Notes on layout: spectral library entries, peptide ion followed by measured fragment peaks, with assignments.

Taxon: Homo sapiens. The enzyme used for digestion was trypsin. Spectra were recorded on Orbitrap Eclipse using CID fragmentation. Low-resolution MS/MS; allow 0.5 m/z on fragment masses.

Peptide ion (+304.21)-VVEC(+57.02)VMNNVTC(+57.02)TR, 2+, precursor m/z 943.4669
376.37:12
404.36:36 [b1]
451.47:8
503.39:25 [b2]
508.44:18
526.99:10
537.37:10 [y4]
609.46:22
632.44:14 [b3]
680.59:11
739.14:46
749.51:12
767.64:37
782.26:9
792.57:24 [b4]
804.64:49
861.32:14
864.74:28 [y7]
878.37:12
879.56:8
885.28:12
891.74:27 [b5]
896.85:24
898.19:24
901.23:13
910.87:9
911.66:12
916.43:9
920.51:9
924.78:12
925.57:71
926.47:13
967.74:18
995.68:24 [y8]
996.62:9 [y8 M+1]
1022.71:14 [b6]
1094.66:12 [y9]
1119.57:13
1136.77:12 [b7]
1233.84:11 [b8-17]
1250.78:12 [b8]
1254.74:42 [y10]
1259.71:13
1349.83:30 [b9]
1383.85:39 [y11]
1451.11:10 [b10]
1482.93:100 [y12]
1483.95:10 [y12 M+1]
1581.96:10
1654.08:14
1657.01:13
1708.07:9
1709.12:10
1710.21:10
1711.04:9
1713.19:8
1725.04:26
1726.09:94
1727.13:39
1728.07:38
1729.06:44
1730.02:39
1731.08:16
1732.15:10
Reliability: 99%

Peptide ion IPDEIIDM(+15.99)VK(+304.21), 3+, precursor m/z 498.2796
226.12:2
263.21:5
275.71:6
301.41:2
303.16:2
304.16:2
317.36:1
326.42:1
349.32:5 [y3^2]
376.20:4
388.43:4
403.39:2
405.39:3
406.68:14 [y4^2]
410.26:2
411.31:1
415.94:2
417.29:1
431.29:2
436.26:1
440.22:3
447.97:3
449.39:2
450.45:3
451.37:100 [y1]
452.37:4 [y1 M+1]
462.36:2
463.31:6
466.86:18
470.98:6
472.32:36 [b8^2]
473.26:1
475.40:2
477.15:13
480.37:3
486.41:10
488.47:1
489.52:3
508.06:4
512.81:4 [b9-18^2]
521.91:12 [b9^2]
522.91:1
550.49:25 [y2]
551.55:2 [y2 M+1]
561.36:1
565.47:1
568.40:11 [b5]
625.54:1
634.49:1
649.46:2
651.43:1
657.85:1
676.57:1
681.48:12 [b6]
696.49:1
796.53:11 [b7]
830.60:4
943.61:42 [b8]
944.56:5 [b8 M+1]
1042.85:2
Reliability: 98%

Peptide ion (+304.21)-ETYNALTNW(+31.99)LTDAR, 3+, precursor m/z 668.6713
246.16:26 [y2]
340.82:6
361.23:21 [y3]
406.73:31
434.30:8 [b1]
442.23:100
451.40:16
462.30:43 [y4]
476.40:8
490.47:6
498.86:39
501.12:6
504.85:26 [y8^2]
527.58:7
531.26:11
535.31:14 [b2]
540.43:14 [b7-18^2]
548.48:8
549.38:62 [b7^2]
552.43:34
561.38:26 [y9^2]
565.59:6
575.39:45 [y5]
588.03:11 [y10-18^2]
597.09:20 [y10^2]
620.71:7
628.53:9
644.78:9
651.01:9
653.27:12
653.87:12 [y11^2]
657.03:69
659.79:8
698.54:21 [b3]
706.66:11 [b9-18^2]
715.53:86 [b9^2]
740.74:13
763.45:18
772.01:30 [b10^2]
793.54:24 [y6]
795.71:7
796.58:7
797.91:7
808.42:8
812.54:37 [b4]
813.72:13 [b4 M+1]
822.55:36 [b11^2]
871.22:56 [b12-18^2]
872.22:6
879.88:9
882.77:9
883.61:76 [b5]
890.54:6 [y7-17]
907.62:49 [y7]
915.53:15 [b13^2]
990.62:6 [y8-18]
991.65:6
996.67:34 [b6]
1008.64:75 [y8]
1009.73:13 [y8 M+1]
1032.77:6
1097.71:8 [b7]
1103.77:6 [y9-18]
1121.76:11 [y9]
Reliability: 90%

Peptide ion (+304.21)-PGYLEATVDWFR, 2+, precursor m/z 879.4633
305.30:8 [y2-17]
451.57:3
459.35:8 [b2]
473.24:3
474.45:3
491.25:3
508.39:86 [y3]
509.40:5 [y3 M+1]
594.50:13 [a3]
606.40:2 [y4-17]
622.45:24 [b3]
623.39:7
635.52:12
707.57:4 [a4]
719.01:2
722.52:5 [y5]
727.45:3
735.56:23 [b4]
823.59:9 [y6]
846.55:2 [b5-18]
857.61:4
858.49:3
861.64:3
864.71:22 [b5]
894.64:17 [y7]
935.78:13 [b6]
1005.76:3 [y8-18]
1018.75:6 [b7-18]
1023.76:20 [y8]
1036.73:9 [b7]
1117.88:8 [b8-18]
1135.79:5 [b8]
1136.79:31 [y9]
1137.81:3 [y9 M+1]
1232.94:3 [b9-18]
1250.02:2
1250.90:100 [b9]
1251.75:3 [b9 M+1]
1299.92:12 [y10]
1356.95:9 [y11]
1408.96:2 [a10]
1437.02:6 [b10]
1453.98:26
1454.83:3
1525.98:6
1527.02:6
1529.04:12
1555.95:2 [a11]
1580.06:3
1581.05:2
1584.07:8 [b11]
1585.05:3 [b11 M+1]
1597.07:23
1598.08:55
1599.08:16
1600.17:17
1601.08:30
1602.07:44
1603.06:49
1604.11:31
1626.21:2
1629.96:3
1631.07:2
1632.12:2
Reliability: 99%